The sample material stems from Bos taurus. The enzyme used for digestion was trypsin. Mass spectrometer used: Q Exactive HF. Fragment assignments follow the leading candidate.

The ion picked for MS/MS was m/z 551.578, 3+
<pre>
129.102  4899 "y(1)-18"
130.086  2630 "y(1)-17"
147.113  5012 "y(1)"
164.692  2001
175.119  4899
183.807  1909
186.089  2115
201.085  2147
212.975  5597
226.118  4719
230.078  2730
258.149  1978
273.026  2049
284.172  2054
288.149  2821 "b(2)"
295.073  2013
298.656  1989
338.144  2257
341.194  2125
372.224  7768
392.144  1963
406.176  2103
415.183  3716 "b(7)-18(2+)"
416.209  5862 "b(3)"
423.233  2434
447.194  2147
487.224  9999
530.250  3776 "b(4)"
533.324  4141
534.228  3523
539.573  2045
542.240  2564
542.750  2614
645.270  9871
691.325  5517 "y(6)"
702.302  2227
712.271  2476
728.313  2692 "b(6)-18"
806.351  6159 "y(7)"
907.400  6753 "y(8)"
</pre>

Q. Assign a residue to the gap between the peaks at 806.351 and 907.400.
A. That is a gap of 101.049, so it matches threonine (T) (residue mass 101.048).

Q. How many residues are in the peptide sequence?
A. Length: 14 residues.

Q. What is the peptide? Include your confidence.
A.
#1 RMQNDTTDNETAEK, very strong, 99%